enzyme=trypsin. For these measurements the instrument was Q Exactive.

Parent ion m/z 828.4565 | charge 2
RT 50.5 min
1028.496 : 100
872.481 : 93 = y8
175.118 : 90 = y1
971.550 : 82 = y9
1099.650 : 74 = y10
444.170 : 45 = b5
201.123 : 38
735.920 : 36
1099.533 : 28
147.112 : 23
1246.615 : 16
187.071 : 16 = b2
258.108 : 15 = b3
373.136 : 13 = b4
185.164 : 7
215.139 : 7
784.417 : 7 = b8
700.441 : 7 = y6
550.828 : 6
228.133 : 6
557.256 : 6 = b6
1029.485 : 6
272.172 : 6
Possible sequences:
* ADADAIKVGDEIALVR, 99%
Mods: none | Calculated monoisotopic mass: 1654.8890 Da | Error: +5.7 ppm | Matched intensity: 61% | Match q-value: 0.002 | Neutral mass: 1654.898 Da | Residues the ladder does not order: A1-D2, G9-D10, E11-V15